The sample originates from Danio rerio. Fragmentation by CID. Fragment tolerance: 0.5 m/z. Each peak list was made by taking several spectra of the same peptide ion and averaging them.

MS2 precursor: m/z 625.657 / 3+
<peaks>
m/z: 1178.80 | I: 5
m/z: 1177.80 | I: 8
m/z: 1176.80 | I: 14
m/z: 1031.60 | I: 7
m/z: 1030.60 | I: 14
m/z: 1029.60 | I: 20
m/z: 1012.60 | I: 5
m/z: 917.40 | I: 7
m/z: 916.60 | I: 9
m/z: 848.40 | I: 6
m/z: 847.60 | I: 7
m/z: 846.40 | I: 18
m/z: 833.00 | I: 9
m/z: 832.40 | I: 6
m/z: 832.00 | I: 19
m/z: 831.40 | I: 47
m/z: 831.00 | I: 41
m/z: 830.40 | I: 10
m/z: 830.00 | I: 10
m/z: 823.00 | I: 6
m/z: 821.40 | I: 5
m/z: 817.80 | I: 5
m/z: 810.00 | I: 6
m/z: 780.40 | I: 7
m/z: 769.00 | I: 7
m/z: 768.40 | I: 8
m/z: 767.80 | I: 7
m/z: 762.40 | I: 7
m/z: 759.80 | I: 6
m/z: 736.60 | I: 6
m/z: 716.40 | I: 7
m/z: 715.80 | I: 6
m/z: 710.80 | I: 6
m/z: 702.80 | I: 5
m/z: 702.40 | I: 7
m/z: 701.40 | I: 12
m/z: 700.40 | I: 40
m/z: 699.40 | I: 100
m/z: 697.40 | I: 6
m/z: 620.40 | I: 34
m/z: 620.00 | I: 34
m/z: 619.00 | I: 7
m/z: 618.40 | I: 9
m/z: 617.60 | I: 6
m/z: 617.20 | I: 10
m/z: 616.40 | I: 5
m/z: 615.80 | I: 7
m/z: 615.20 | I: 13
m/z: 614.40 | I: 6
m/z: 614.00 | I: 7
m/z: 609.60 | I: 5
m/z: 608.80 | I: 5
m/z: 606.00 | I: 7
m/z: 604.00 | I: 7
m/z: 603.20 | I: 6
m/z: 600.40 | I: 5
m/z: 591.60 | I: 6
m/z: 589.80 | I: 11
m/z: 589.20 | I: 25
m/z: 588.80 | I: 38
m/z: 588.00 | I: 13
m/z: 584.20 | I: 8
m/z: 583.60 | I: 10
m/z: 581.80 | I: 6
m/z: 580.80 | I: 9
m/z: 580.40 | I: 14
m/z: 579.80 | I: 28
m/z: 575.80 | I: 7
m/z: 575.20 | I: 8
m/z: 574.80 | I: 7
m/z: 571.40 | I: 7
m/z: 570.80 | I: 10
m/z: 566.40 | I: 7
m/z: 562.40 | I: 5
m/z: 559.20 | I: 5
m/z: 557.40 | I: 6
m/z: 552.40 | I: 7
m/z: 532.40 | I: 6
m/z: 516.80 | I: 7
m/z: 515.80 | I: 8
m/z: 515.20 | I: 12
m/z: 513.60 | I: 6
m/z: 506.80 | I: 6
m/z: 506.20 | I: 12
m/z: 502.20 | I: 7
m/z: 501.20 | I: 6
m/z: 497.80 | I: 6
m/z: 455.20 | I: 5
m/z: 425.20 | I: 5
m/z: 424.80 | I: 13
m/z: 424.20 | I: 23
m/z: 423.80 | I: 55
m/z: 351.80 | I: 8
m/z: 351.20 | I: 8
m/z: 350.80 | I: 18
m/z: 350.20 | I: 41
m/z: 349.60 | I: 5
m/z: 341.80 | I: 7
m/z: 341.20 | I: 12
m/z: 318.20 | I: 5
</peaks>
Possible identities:
  TLTVKEDEIFPM[+15.9949]NPPK, good
Modified residues: oxidation on M12; Molecular formula: C84H135N19O27S; Share of listed intensity explained: 40%; Bond coverage: 6 of 15; Order not shown by the fragments: T1-L2, T3-E8, P11-M12, P14-K16
Annotation: 699.40 -> y6+, 423.80 -> y7++, 831.40 -> y14++, 350.20 -> y6++, 700.40 -> y6+ M+1, 588.80 -> b10++, 620.00 -> precursor-H2O+++, 579.80 -> b10-H2O++, 1029.60 -> b9+, 846.40 -> y7+, 1030.60 -> b9+ M+1, 1176.80 -> b10+, 341.20 -> y3+, 916.60 -> b8+, 1177.80 -> b10+ M+1, 847.60 -> y7+ M+1, 455.20 -> y4+